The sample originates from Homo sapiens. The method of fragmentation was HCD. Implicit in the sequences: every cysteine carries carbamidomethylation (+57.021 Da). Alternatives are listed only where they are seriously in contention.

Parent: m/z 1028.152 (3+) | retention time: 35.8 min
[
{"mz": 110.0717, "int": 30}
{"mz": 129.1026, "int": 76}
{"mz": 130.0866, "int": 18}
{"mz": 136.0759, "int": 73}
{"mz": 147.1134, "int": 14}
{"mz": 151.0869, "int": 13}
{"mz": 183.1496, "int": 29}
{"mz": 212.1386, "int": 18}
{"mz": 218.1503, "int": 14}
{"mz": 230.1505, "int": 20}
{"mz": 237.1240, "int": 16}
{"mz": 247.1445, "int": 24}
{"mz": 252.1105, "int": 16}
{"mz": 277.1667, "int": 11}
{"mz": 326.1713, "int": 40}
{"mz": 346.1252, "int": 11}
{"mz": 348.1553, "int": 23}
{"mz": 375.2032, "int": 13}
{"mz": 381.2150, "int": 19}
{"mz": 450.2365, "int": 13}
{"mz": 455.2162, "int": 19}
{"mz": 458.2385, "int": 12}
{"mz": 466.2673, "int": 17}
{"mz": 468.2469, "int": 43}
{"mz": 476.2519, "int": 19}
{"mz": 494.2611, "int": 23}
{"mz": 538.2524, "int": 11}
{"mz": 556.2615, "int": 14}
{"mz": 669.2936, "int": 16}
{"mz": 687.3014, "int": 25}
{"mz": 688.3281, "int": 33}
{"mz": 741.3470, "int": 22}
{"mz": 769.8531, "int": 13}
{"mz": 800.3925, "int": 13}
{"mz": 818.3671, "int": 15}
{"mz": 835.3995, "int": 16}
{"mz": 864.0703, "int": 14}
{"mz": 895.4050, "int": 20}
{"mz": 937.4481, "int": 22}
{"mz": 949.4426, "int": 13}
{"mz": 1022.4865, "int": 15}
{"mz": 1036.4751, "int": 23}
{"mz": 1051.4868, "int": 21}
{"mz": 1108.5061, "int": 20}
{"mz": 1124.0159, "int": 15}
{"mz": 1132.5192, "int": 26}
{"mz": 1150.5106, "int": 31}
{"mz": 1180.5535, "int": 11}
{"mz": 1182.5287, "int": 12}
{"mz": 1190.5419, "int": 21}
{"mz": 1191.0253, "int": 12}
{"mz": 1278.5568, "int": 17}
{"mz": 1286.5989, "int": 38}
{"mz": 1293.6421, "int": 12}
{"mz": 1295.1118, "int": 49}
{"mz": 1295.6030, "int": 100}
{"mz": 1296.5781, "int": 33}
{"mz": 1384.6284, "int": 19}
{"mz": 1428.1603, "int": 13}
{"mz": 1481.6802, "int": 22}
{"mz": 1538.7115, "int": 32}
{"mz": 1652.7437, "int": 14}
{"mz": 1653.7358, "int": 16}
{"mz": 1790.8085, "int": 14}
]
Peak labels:
147.11 y1
218.15 y2
381.22 y3
468.25 y4
688.33 y6
835.40 y7
949.44 y8
1036.48 y9
1150.51 y10
1384.63 y12
1481.68 y13
741.35 y13^2
1538.71 y14
769.85 y14^2
1652.74 y15
895.41 y16^2
1132.52 y20^2
1295.11 y23^2
230.15 b2
494.26 b4
1180.55 b10
1293.64 b11
129.10 y1-18
130.09 y1-17
450.24 y4-18
818.37 y7-17
1124.02 y20-17^2
1286.60 y23-17^2
212.14 b2-18
476.25 b4-18
466.27 a4
1022.49 prec-17^3
252.11 int(HN)
326.17 int(PID)
346.13 int(DET)
455.22 int(PIDE)
556.26 int(PIDET)
687.30 int(PIDETM)
110.07 imm. H
136.08 imm. Y
1295.60 y23^2+i
1653.74 y15+i
Sequence: KTTYPIDETMIHNGPPHNSNFGYSYAK
Estimated probability: 0.99
Mods: none; Chemical formula: C138H200N36O43S; Theoretical neutral mass: 3081.4291 Da; Cleavages seen: 18 of 26; Precursor neutral mass: 3081.434 Da; Order not fixed by the main ion series: K1-T2, T3-Y4, P5-D7, E8-M10, P16-H17, G22-Y23